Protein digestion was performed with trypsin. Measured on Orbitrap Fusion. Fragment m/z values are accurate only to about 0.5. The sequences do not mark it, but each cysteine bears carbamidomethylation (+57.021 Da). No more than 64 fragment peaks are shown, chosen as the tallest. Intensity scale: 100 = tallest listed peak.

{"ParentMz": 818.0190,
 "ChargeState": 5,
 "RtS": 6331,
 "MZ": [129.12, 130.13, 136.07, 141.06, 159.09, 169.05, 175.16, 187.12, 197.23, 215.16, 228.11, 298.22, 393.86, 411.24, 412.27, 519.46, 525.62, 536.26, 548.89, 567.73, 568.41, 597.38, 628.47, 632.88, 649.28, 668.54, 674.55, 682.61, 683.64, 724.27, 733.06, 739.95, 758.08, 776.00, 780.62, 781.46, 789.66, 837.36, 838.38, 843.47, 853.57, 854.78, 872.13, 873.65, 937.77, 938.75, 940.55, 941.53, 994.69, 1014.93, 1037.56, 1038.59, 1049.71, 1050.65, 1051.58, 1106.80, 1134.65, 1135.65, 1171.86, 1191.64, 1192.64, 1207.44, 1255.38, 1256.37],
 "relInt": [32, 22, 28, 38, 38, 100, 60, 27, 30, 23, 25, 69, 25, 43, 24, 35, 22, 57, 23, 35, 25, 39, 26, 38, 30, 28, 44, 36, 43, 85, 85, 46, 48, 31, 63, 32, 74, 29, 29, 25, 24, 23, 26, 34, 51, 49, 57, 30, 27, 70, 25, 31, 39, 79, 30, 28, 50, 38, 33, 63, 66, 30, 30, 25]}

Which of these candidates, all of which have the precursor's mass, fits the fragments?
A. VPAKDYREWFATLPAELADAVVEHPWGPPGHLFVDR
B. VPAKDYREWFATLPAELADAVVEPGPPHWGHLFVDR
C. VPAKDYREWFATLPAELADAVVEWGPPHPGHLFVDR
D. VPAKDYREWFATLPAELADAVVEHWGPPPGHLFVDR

D

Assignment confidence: almost certain
What each peak is: {"175.16": "y1 +R", "536.26": "y4 +FVD", "649.28": "y5 +L", "393.86": "y6²⁺ +H", "843.47": "y7 +G", "940.55": "y8 +P", "1037.56": "y9 +P", "519.46": "y9²⁺", "1134.65": "y10 +P", "1191.64": "y11 +G", "758.08": "y13²⁺ +HW", "872.13": "y15²⁺ +VE", "1014.93": "y18²⁺ +DAV", "1106.80": "y20²⁺ +LA", "1255.38": "y23²⁺ +PAE", "837.36": "y23³⁺", "1192.64": "y31³⁺", "197.23": "b2 +VP", "682.61": "b11²⁺", "733.06": "b12²⁺ +T", "789.66": "b13²⁺ +L", "838.38": "b14²⁺ +P", "873.65": "b15²⁺ +A", "994.69": "b17²⁺ +EL", "136.07": "Imm-Y", "159.09": "Imm-W", "1135.65": "y10+i"}